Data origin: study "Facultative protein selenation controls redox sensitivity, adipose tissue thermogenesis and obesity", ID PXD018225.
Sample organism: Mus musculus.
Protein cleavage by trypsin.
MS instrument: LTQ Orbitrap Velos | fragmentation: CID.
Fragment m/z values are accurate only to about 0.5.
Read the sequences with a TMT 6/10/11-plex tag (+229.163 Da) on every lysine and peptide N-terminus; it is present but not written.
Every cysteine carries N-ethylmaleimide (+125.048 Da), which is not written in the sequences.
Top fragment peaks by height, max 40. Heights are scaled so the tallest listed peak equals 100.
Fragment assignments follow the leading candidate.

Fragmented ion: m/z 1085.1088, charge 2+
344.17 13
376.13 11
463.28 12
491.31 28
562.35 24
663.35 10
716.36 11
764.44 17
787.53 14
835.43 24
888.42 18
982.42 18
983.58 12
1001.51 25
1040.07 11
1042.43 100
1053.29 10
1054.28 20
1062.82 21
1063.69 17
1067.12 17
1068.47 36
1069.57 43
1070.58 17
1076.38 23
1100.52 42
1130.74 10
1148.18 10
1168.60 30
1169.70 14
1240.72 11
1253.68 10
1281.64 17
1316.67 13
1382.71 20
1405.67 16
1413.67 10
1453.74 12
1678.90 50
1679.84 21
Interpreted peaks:
376.13: y1+ +K
562.35: y3+ +GE
663.35: y4+ +T
764.44: y5+ +T
835.43: y6+ +A
982.42: y7+ +F
1069.57: y8+ +S
1168.60: y9+ +V
1281.64: y10+ +L
1382.71: y11+ +T
1453.74: y12+ +A
1678.90: y14+ +PQ
344.17: b1+ +N
491.31: b2+ +F
716.36: b4+ +PQ
787.53: b5+ +A
888.42: b6+ +T
1001.51: b7+ +L
1100.52: b8+ +V
1405.67: b11+ +SFA
1316.67: b10-H2O+
463.28: a2+
1076.38: parent-H2O++
1070.58: y8+ iso1
1169.70: y9+ iso1
1679.84: y14+ iso1
Peptide matches:
1) NFPQATLVSFATTGEK (prob. 99%)
Molecular formula: C93[13C]8H159N21[15N]2O29
Theoretical neutral mass: 2168.1883 Da
Matched intensity: 65%
Cleavages seen: 13 of 15
Protein match: ER membrane protein complex subunit 1 (Emc1, Q8C7X2)
Residues: 316-331
Protein's organism: Mus musculus
Precursor neutral mass: 2168.203 Da